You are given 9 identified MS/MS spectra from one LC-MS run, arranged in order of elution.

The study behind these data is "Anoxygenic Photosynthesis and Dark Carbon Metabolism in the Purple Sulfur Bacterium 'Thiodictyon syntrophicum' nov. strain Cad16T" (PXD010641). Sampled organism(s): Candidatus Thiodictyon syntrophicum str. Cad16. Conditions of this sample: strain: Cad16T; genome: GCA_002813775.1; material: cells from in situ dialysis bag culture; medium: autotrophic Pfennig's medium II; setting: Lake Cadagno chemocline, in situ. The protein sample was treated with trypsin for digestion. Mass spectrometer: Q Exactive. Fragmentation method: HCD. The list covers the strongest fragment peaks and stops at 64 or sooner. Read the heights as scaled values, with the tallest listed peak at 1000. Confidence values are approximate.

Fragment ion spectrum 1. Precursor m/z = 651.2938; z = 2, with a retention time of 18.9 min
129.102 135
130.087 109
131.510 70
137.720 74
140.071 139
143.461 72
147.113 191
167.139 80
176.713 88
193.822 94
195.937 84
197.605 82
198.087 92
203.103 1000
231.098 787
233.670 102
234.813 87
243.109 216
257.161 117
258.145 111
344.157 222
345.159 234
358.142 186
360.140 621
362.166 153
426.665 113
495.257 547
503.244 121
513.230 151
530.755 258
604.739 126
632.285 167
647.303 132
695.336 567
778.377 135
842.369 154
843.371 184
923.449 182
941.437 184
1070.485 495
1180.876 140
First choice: TEEVM(+15.99)AEGYQK selected as M+1 (confidence 0.99)
Modified residues: oxidation on M5
Explained intensity: 61%
Assigned peaks:
203.103 a2
231.098 b2
360.140 b3
695.336 y6
495.257 y4
1070.485 y9
147.113 y1
843.371 y7 13C
941.437 y8
842.369 y7
778.377 y7-CH4SO
129.102 y1-H2O
257.161 y2-H2O
258.145 y2-NH3
130.087 y1-NH3

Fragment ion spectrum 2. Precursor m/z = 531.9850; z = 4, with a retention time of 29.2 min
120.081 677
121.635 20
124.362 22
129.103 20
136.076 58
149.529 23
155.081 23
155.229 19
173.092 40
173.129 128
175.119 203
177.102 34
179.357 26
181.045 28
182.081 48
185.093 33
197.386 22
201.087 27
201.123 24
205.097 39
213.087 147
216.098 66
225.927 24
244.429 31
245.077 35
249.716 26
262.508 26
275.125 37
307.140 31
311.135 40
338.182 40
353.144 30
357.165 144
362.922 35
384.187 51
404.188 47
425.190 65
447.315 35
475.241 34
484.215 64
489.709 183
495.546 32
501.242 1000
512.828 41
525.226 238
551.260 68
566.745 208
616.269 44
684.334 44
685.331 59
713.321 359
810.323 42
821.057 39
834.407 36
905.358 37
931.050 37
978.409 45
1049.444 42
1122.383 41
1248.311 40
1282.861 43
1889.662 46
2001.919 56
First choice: TVHHMQDEATNFPDPNDR selected as M+1 (confidence 0.90); or TVHHMQDEATN(+0.98)FPDPNDR (confidence 0.05)
The 1 Da shift has two readings: isotope or deamidation.
Modified residues: none
Explained intensity: 75%
Assigned peaks, assuming the first:
501.242 y4
120.081 Imm-F
713.321 y6
525.226 b9²⁺
566.745 b10-H2O²⁺
175.119 y1
489.709 b8²⁺
213.087 internal PD
357.165 y6²⁺
173.129 a2
216.098 internal TN
425.190 b7²⁺
484.215 y4-NH3
404.188 y3
978.409 b8
616.269 y5
1049.444 b9
173.092 internal AT
338.182 b3
275.125 internal HH
245.077 internal DE
475.241 b4
185.093 internal PD-CO
201.087 internal EA
201.123 b2
155.081 internal AT-H2O

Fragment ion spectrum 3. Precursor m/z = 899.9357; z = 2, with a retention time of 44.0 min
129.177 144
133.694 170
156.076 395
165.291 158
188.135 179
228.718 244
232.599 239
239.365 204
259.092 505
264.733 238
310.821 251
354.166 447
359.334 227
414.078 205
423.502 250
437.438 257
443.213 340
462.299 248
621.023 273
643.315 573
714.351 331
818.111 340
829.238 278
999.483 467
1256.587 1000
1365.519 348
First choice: EEIAVQEVGEAPNQER selected as M+1 (confidence 0.90)
Modified residues: none
Explained intensity: 44%
Assigned peaks:
1256.587 y11
643.315 y5
259.092 b2
999.483 y9
354.166 b3-H2O
443.213 b4
714.351 y6

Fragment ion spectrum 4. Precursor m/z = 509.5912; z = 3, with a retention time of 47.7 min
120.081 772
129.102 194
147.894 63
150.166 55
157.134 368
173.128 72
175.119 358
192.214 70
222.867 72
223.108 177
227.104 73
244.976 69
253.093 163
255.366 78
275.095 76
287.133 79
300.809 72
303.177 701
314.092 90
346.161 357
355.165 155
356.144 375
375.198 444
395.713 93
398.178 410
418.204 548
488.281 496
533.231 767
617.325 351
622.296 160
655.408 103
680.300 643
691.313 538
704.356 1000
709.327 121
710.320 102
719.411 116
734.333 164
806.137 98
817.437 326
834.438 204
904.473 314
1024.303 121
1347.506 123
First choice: HDQQLSLSELAER selected as M+1 (confidence 0.99)
Modified residues: none
Explained intensity: 41%
Assigned peaks:
704.356 y6
691.313 b6-H2O
488.281 y4
375.198 y3
175.119 y1
346.161 b6-H2O²⁺
617.325 y5
817.437 y7
904.473 y8
253.093 b2
622.296 b5
355.165 b6²⁺
709.327 b6
287.133 y2-NH3

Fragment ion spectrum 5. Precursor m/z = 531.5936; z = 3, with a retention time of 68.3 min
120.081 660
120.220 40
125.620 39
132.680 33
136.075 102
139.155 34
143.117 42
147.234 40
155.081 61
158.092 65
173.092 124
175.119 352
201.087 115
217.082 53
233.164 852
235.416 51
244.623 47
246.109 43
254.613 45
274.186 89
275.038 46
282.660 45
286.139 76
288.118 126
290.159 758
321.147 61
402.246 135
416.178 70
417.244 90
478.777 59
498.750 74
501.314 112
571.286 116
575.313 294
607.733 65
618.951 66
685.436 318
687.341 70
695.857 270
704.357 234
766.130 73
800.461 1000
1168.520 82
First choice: TDALAVEGMESAIER selected as M+1 (confidence 0.90)
Modified residues: none
Explained intensity: 17%
Assigned peaks:
175.119 y1
575.313 y5
704.357 y6
288.118 b3
417.244 y3
158.092 y1-NH3
217.082 b2

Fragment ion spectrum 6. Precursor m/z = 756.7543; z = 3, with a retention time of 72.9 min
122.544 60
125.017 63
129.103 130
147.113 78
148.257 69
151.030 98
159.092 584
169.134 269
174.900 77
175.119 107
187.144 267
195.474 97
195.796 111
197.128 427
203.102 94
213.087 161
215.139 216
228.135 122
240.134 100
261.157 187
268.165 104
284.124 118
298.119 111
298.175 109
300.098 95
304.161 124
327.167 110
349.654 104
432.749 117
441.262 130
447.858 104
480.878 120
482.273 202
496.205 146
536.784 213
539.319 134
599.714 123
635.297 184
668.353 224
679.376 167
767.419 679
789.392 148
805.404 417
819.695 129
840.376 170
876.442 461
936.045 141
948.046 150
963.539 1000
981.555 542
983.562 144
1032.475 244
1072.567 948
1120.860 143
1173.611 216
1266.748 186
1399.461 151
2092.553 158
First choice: IFAHAGAVLTITPVAGLGTTDNK selected as M+1 (confidence 0.90)
Modified residues: none
Explained intensity: 59%
Assigned peaks:
963.539 b10-H2O
1072.567 y11
767.419 b8
981.555 b10
876.442 y9
197.128 internal PV
805.404 y8
169.134 internal PV-CO
187.144 internal LT-CO
668.353 b7
1173.611 y12
215.139 internal LT
536.784 y11²⁺
482.273 b10-H2O²⁺
261.157 b2
635.297 y6
129.103 y1-H2O
228.135 internal GAV
298.175 internal TPV
268.165 internal PVA
203.102 internal TT
147.113 y1

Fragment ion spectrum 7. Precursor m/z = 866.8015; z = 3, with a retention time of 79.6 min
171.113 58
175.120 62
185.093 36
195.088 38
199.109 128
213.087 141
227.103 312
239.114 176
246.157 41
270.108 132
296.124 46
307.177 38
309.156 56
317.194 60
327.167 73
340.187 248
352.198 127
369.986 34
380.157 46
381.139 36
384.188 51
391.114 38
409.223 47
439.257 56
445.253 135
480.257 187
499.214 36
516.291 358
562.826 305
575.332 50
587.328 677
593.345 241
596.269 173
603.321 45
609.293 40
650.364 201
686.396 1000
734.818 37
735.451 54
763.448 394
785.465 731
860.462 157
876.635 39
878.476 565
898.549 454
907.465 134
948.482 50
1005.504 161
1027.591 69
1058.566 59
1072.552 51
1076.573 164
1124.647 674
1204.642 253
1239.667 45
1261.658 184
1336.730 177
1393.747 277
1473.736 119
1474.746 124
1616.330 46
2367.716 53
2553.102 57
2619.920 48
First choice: THLGALGIDPTQGPDPELVVAAQAAR selected as M+1 (confidence 0.90)
Modified residues: none
Explained intensity: 90%
Assigned peaks:
686.396 y7
785.465 y8
587.328 y6
1124.647 y11
878.476 b9
898.549 y9
763.448 b8
516.291 y5
227.103 internal PE
562.826 y11²⁺
1393.747 y14
1204.642 b12
340.187 internal PEL
593.345 b6
650.364 b7
480.257 b5
1261.658 b13
1336.730 y13
239.114 b2
596.269 internal PTQGPD
1076.573 b11
860.462 y17²⁺
213.087 internal DP
445.253 y4
270.108 internal GPD
199.109 internal PT
352.198 b3
1474.746 b15 13C
1473.736 b15
327.167 internal PTQ
1027.591 y10
175.120 y1
317.194 y3
1058.566 b11-H2O
171.113 internal LG
309.156 internal PTQ-H2O
439.257 internal PELV
735.451 a8
384.188 internal PTQG
575.332 b6-H2O
409.223 b4
1239.667 y12
246.157 y2
185.093 internal DP-CO

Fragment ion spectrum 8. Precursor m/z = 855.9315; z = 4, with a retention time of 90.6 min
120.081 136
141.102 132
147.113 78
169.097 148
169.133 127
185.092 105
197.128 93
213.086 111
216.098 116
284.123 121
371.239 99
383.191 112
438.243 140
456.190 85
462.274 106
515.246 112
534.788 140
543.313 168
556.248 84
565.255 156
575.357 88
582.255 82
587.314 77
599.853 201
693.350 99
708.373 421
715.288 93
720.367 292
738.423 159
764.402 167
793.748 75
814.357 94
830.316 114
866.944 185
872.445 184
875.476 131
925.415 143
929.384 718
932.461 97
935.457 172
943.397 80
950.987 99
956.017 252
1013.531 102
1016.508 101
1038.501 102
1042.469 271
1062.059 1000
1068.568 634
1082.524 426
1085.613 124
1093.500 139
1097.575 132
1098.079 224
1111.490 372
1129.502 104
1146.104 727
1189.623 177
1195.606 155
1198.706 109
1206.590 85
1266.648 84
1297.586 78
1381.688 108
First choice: VPGETNTDDLSPAPDAWSRPDIPLHYLAMLK selected as M+1 (confidence 0.98)
Modified residues: none
Explained intensity: 62%
Assigned peaks:
1062.059 y18²⁺
1146.104 y20²⁺
929.384 b9
708.373 y18³⁺
1111.490 b21²⁺
1042.469 b10
956.017 y16²⁺
1098.079 y19²⁺ 13C
599.853 y10²⁺
1189.623 y21²⁺
543.313 y9²⁺
764.402 y20³⁺
738.423 y6
169.097 internal PA
438.243 y7²⁺
141.102 internal PA-CO
1097.575 y19²⁺
875.476 y7
169.133 a2
1085.613 y9
284.123 internal PGE
216.098 internal TN
383.191 b4
213.086 internal PD
1198.706 y10
462.274 y4
185.092 internal SP
1129.502 b11
1013.531 y17²⁺
814.357 b8
197.128 b2
575.357 y5
147.113 y1
1297.586 b13

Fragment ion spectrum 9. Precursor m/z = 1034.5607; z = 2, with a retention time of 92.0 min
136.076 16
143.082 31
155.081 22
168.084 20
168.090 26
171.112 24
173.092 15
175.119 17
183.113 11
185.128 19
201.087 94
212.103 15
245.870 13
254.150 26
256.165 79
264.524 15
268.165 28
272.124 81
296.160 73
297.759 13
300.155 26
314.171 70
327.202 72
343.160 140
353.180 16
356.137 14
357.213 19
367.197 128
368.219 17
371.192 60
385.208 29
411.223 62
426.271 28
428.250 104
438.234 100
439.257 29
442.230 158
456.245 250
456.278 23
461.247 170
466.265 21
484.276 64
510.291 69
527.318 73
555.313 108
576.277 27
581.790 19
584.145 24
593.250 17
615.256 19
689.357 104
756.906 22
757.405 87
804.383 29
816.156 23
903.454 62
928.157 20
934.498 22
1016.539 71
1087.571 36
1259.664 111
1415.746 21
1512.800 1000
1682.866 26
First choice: EALAAVPGVTAALVDLDGGTAR selected as M+1 (confidence 0.99)
Modified residues: none
Explained intensity: 77%
Assigned peaks:
1512.800 y16
456.245 b5
461.247 y5
343.160 internal LDGG
367.197 b4-H2O
1259.664 y13
555.313 b6
689.357 y7
428.250 a5
438.234 b5-H2O
201.087 b2
757.405 y16²⁺ 13C
256.165 internal ALA
296.160 b3-H2O
527.318 a6
327.202 internal ALAA
1016.539 y10
314.171 b3
903.454 y9
1087.571 y11
143.082 internal AA
385.208 b4
804.383 y8
268.165 internal AVP
576.277 y6
254.150 internal VPG
171.112 internal AV
155.081 internal PG
756.906 y16²⁺
1415.746 y15
185.128 internal AL
357.213 a4
175.119 y1
173.092 a2